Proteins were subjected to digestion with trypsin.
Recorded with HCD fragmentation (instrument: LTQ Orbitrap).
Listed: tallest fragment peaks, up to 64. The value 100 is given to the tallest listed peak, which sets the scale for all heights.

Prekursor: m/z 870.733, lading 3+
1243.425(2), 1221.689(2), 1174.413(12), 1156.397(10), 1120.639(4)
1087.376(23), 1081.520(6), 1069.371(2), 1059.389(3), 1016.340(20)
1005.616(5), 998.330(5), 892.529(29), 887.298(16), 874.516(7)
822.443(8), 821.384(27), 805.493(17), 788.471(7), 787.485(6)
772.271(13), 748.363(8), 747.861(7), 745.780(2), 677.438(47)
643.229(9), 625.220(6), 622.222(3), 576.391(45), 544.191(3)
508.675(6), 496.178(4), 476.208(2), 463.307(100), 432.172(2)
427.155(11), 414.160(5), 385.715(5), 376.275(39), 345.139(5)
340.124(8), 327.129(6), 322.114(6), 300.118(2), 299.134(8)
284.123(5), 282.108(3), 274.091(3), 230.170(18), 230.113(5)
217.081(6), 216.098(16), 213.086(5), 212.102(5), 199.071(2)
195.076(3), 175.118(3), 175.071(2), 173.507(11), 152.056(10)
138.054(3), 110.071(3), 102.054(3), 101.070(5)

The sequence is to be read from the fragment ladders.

The precursor at m/z 870.733, charge 3+, has a neutral mass of 2609.177 Da.

y series (read from the C-terminus; start 19.018, water plus a proton):
y1 376.275: +357.257 = K(+229.16)
y2 463.307: +87.032 = S
y3 576.391: +113.084 = L/I
y4 677.438: +101.047 = T
y5 805.493: +128.055 = Q
y6 892.529: +87.036 = S
y7 1005.616: +113.087 = L/I
y8 1120.639: +115.023 = D
y9 1221.689: +101.050 = T
Subtracting the last y ion from MH+: 1388.50 = a gap, left open

Beginning at a proton (1.007), read the b ions from the N-terminus:
b(n) 340.124: +339.117 = a gap, left open
b(n) 427.155: +87.031 = S
b(n) 643.229: +216.074 = a gap, perhaps D + T, or E + S
b(n) 772.271: +129.042 = E
b(n) 887.298: +115.027 = D
b(n) 1016.340: +129.042 = E
b(n) 1087.376: +71.036 = A
b(n) 1174.413: +87.037 = S

Given the precursor mass, the b ion at 1174.413 and the y ion at 1221.689 break bonds that are 215.09 apart: a gap, perhaps N + T, or Q + S

From these steps alone: [339.117]S[216.074]EDEAS[215.09]TDLSQTLSK(+229.16). Any L could be I.

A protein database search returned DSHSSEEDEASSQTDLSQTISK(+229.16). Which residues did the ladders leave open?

339.117: DSH, 339.118 by calculation
216.074: SE, 216.075 by calculation
215.09: SQ, 215.091 by calculation
Peptide mass: 2609.178 Da (calculated).

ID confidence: 99%
Matched peaks: 101.070 (immonium Q); 102.054 (immonium E); 110.071 (immonium H); 175.071 (a2); 199.071 (internal SE-H2O); 212.102 (internal QT-H2O); 216.098 (internal SQ); 217.081 (internal SE); 230.113 (internal QT); 230.170 (whole tag); 327.129 (internal QTD-H2O); 340.124 (b3); 345.139 (internal QTD); 376.275 (y1); 427.155 (b4); 432.172 (internal SQTD); 463.307 (y2); 496.178 (b5-H2O); 508.675 (b9++); 544.191 (b10++); 576.391 (y3); 622.222 (b12-H2O++); 625.220 (b6-H2O); 643.229 (b6); 677.438 (y4); 745.780 (b14++); 772.271 (b7); 787.485 (y5-H2O); 788.471 (y5-NH3); 805.493 (y5); 874.516 (y6-H2O); 887.298 (b8); 892.529 (y6); 998.330 (b9-H2O); 1005.616 (y7); 1016.340 (b9); 1059.389 (a10); 1069.371 (b10-H2O); 1087.376 (b10); 1120.639 (y8); 1156.397 (b11-H2O); 1174.413 (b11); 1221.689 (y9); 1243.425 (b12-H2O)